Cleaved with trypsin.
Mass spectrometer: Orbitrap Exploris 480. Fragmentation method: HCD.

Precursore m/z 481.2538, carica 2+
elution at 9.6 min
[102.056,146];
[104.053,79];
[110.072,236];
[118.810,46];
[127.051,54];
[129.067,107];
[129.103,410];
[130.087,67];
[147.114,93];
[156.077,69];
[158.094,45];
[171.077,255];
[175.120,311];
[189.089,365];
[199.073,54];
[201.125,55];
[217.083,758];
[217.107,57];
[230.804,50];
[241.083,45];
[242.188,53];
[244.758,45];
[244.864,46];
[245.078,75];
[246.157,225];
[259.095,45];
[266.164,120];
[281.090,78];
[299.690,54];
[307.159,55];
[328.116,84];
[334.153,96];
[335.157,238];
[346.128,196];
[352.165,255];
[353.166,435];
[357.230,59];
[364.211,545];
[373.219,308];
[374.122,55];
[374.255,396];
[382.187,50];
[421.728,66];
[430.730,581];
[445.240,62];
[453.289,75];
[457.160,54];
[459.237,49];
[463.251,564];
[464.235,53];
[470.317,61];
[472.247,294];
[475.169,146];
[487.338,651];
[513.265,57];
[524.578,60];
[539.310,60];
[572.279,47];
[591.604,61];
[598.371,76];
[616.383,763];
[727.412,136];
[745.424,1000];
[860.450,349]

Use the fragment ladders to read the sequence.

For precursor m/z 481.2538 and charge 2+: neutral mass 960.493 Da.

y ladder as read from the C-terminus, with water plus a proton (19.018) as the base:
y1 175.120: +156.102 = R
y2 246.157: +71.037 = A
y3 374.255: +128.098 = K
y4 487.338: +113.083 = L/I
y5 616.383: +129.045 = E
y6 745.424: +129.041 = E
y7 860.450: +115.026 = D
What remains between the final y ion and the whole peptide (MH+)? 101.05 = T

The b series goes from the N-terminus, and its starting value is a proton (1.007):
b2 217.083: +216.076 = possibly C + L/I, or D + T, or E + S
b3 346.128: +129.045 = E
b4 475.169: +129.041 = E

The peptide assignment is TDEELKAR, for which the calculated mass is 960.488 Da. These steps cannot tell L from I.

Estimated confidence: 0.99
Peak identities: 745.424 = y6; 616.383 = y5; 217.083 = b2; 487.338 = y4; 430.730 = y7^2; 364.211 = y6-H2O^2; 374.255 = y3; 189.089 = a2; 860.450 = y7; 175.120 = y1; 373.219 = y6^2; 472.247 = prec-H2O^2; 246.157 = y2; 346.128 = b3; 102.056 = imm. E; 475.169 = b4; 727.412 = y6-H2O; 328.116 = b3-H2O; 598.371 = y5-H2O; 245.078 = int DE; 421.728 = y7-H2O^2; 470.317 = y4-NH3; 357.230 = y3-NH3; 374.122 = int DEE; 199.073 = b2-H2O; 457.160 = b4-H2O; 299.690 = y5-H2O^2; 242.188 = int LK; 259.095 = int EE; 158.094 = y1-NH3; 241.083 = int EE-H2O